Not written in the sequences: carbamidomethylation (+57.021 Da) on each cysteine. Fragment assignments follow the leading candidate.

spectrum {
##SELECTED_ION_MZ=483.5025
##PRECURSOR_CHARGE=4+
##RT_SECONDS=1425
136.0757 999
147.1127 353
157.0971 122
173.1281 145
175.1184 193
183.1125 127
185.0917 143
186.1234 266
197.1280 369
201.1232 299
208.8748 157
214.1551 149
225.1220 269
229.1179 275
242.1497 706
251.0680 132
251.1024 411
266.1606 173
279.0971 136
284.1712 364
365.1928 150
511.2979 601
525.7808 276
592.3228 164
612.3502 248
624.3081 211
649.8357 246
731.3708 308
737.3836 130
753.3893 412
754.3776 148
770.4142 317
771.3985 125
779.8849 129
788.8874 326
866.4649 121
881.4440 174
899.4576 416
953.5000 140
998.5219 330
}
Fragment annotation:
136.0757: immonium Y
147.1127: y1
186.1234: internal GK
201.1232: internal ID-CO
214.1551: a2
225.1220: b2-NH3
229.1179: internal ID
242.1497: b2
251.1024: internal DY-CO
266.1606: y2-H2O
279.0971: internal DY
284.1712: y2
365.1928: internal GGIH
511.2979: y5
592.3228: y12^2
612.3502: y6
649.8357: y13^2
731.3708: y14^2
753.3893: y8-NH3
770.4142: y8
779.8849: y15-H2O^2
788.8874: y15^2
881.4440: y9-H2O
899.4576: y9
998.5219: y10
Proposed sequence: LQIDYN(deam)GKVEGTTGGIHK
Conf.: 98%
Other possibilities: -
Mods: deamidation on N6; Elemental formula: C84H135N23O29; Theoretical neutral mass: 1929.9796 Da; Mass error: +0.7 ppm; Matched intensity: 76%; Bond coverage: 12 of 17; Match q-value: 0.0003; Protein match: Uncharacterized protein (PMEA_00028557, A0AAU9VZM7); Measured neutral mass: 1929.981 Da

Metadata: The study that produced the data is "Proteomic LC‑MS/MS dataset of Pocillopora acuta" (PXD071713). Species sampled: Pocillopora acuta. Sample conditions: material: whole larvae (pool of 10); time: stage 4 settler. The peptides result from digestion with trypsin. The measurements used Q Exactive HF as the mass spectrometer and HCD for fragmentation.